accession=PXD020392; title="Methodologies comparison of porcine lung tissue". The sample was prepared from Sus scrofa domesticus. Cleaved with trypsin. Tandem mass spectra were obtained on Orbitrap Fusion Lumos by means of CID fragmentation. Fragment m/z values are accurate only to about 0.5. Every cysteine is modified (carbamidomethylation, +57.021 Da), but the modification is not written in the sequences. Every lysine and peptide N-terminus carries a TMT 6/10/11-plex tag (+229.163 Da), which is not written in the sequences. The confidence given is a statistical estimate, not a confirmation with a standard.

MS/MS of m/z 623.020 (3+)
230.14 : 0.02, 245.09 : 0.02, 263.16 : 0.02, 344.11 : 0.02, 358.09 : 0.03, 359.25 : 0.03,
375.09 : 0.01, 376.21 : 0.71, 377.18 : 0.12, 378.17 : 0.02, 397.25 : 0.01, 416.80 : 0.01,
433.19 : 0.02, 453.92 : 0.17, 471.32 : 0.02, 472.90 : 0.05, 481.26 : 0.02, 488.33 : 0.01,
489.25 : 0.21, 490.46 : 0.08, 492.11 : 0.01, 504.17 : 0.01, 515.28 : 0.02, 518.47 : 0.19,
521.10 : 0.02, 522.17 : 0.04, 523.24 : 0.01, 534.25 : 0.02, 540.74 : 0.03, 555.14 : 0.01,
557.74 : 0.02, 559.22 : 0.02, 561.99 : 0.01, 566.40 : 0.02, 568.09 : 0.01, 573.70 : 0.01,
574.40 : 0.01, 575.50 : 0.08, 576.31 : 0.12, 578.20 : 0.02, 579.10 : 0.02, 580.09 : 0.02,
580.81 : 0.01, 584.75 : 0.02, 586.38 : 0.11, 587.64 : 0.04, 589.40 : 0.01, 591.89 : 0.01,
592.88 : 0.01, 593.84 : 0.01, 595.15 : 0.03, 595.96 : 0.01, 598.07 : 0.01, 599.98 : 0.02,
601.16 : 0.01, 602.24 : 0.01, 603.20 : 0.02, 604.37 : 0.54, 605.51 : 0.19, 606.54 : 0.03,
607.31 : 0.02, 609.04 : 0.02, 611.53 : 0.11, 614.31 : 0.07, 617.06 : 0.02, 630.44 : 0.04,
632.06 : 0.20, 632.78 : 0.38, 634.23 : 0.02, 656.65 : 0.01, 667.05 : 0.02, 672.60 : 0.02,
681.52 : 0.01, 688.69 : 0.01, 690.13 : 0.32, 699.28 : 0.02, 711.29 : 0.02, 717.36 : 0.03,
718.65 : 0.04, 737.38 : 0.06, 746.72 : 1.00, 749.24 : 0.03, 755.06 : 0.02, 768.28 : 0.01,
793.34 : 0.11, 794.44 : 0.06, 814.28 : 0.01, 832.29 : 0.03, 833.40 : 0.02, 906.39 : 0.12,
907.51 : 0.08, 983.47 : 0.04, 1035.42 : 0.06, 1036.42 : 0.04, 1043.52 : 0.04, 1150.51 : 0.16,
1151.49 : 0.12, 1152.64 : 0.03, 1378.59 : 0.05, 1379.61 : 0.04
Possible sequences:
1. ATLDYLEDIDLK | almost certain
Mods: only the fixed ones; Elemental formula: C79[13C]8H141N15[15N]2O27; Calculated mass: 1866.0392 Da; Backbone bonds with an ion: 8 of 11; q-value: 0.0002; Neutral mass: 1866.038 Da
Interpreted peaks: 746.72 (b11^2), 376.21 (y1), 604.37 (y3), 632.78 (b9^2), 690.13 (b10^2), 489.25 (y2), 518.47 (b7^2), 605.51 (y3+i), 453.92 (b6^2), 1150.51 (b8), 906.39 (b6), 377.18 (y1+i), 1151.49 (b8+i), 586.38 (y3-18), 793.34 (b5), 575.50 (b8^2), 907.51 (b6+i), 1035.42 (b7), 794.44 (b5+i), 737.38 (b11-18^2), 1378.59 (b10), 1036.42 (b7+i), 1379.61 (b10+i), 832.29 (y5), 358.09 (y1-18), 717.36 (y4), 245.09 (y2^2), 471.32 (y2-18), 515.28 (b3), 833.40 (y5+i)